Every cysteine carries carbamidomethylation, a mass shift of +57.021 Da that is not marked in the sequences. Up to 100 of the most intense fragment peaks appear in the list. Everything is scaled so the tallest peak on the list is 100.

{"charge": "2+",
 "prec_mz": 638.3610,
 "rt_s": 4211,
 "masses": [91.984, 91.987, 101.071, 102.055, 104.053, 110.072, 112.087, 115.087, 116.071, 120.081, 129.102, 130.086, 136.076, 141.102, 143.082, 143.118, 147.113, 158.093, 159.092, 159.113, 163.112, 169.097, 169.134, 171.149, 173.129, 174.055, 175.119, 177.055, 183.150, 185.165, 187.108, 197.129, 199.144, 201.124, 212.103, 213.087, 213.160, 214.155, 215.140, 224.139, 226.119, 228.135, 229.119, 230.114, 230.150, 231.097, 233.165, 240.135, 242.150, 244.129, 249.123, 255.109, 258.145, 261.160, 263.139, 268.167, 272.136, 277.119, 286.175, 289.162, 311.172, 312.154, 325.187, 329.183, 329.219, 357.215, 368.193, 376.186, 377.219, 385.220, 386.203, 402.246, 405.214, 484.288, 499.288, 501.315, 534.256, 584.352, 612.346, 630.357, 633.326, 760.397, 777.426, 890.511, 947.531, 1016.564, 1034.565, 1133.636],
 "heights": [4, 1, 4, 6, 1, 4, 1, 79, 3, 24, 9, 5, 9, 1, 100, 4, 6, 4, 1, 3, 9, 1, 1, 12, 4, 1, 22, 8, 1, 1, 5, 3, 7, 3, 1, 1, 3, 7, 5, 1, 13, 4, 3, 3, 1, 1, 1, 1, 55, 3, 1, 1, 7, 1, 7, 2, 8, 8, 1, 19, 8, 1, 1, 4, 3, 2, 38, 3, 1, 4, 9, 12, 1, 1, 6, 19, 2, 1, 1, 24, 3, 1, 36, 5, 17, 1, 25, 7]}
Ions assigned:
  143.082 b(1)
  115.087 a(1)
  242.150 b(2)
  368.193 b(4)-H2O
  777.426 y(6)
  1034.565 y(9)
  120.081 immonium F
  630.357 y(5)
  175.119 y(1)
  289.162 y(2)
  501.315 y(4)
  947.531 y(8)
  226.119 VSG-H2O internal
  402.246 y(3)
  386.203 b(4)
  277.119 FE internal
  272.136 y(2)-NH3
  311.172 b(3)-H2O
  1133.636 y(10)
  214.155 a(2)
  258.145 SGL internal
  102.055 immonium E
  499.288 b(5)
  890.511 y(7)
  187.108 VS internal
  329.183 b(3)
  385.220 y(3)-NH3
  228.135 LN internal
  158.093 y(1)-NH3
  244.129 VSG internal
  159.113 VS-CO internal
  201.124 EV-CO internal
  229.119 EV internal
  376.186 FEV internal
  213.160 VL internal
  357.215 VSGL internal
  249.123 FE-CO internal
  484.288 y(4)-NH3
  185.165 VL-CO internal
  233.165 LF-CO internal
  240.135 SGL-H2O internal
  169.097 VS-H2O internal
  612.346 y(5)-H2O
  112.087 immonium R-NH3
  224.139 b(2)-H2O
  261.160 LF internal
  405.214 SGLF internal
  760.397 y(6)-NH3
Sequence: (+43.01)-VVSGLFEVLNR (very likely, 90%)
Mods: carbamylation on the N-terminus
Calculated monoisotopic mass: 1274.6983 Da
Error: +7.2 ppm
Share of listed intensity explained: 82%
Cleavages seen: 10 of 10

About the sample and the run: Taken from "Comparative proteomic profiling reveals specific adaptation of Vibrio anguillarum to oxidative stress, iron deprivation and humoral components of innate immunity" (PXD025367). Sample source (organism): Vibrio anguillarum. Digestion protease: trypsin. The spectra come from Q Exactive, and fragmentation was by HCD.